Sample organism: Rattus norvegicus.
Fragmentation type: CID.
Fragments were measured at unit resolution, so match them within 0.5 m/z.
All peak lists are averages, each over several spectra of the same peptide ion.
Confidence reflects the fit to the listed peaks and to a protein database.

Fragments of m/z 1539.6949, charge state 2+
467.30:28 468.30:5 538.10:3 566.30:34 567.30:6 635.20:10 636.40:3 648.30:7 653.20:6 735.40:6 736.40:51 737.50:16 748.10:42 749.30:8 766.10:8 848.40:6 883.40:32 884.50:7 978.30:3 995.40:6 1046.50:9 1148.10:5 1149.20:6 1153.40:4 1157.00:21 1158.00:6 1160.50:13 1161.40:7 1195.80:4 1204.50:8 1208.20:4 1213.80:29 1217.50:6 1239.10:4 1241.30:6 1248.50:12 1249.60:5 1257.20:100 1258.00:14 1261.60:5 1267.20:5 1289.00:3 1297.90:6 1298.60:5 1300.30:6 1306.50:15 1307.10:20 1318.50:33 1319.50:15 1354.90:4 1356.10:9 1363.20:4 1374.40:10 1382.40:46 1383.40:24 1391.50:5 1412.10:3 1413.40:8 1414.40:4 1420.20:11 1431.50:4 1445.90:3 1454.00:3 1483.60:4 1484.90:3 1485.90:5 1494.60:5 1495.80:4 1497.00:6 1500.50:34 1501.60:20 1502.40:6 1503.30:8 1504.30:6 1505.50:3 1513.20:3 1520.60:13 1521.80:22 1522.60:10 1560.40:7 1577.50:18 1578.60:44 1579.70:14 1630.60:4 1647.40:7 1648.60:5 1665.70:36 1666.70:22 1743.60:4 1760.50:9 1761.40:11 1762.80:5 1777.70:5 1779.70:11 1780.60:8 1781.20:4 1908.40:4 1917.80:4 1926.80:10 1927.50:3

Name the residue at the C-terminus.
Lysine, K.

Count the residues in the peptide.
27 residues long.

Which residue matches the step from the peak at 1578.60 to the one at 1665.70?
For a gap of 87.10, the match is serine (S), with residue mass 87.03.

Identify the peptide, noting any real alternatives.
  Q[Gln->pyro-Glu]GANIVSLPEC[Carbamidomethyl]FNSPYGTNYFPEYAEK (near certain, 99%)

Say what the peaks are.
736.40: y6, 883.40: y7, 1046.50: y8, 1160.50: y9, 1261.60: y10, 1318.50: y11, 1578.60: y13, 1665.70: y14, 1779.70: y15, 1926.80: y16, 1157.00: y19++, 1213.80: y20++, 1257.20: y21++, 1306.50: y22++, 1363.20: y23++, 1420.20: y24++, 467.30: b5, 566.30: b6, 653.20: b7, 1500.50: b14, 1762.80: y15-NH3, 635.20: b7-H2O, 1483.60: b14-NH3, 1743.60: b16-NH3, 468.30: b5 isotope, 567.30: b6 isotope, 737.50: y6 isotope, 884.50: y7 isotope, 1161.40: y9 isotope, 1319.50: y11 isotope, 1501.60: b14 isotope, 1666.70: y14 isotope, 1780.60: y15 isotope

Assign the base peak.
Peak m/z 1257.20 -> y21++: the last 21 residues (SLPECFNSPYGTNYFPEYAEK), charge 2+.

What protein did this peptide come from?
Omega-amidase NIT2 (Nit2, Q497B0), residues 34 to 60.

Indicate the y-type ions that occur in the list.
y6, y7, y8, y9, y10, y11, y13, y14, y15, y16, y19, y20, y21, y22, y23 and y24.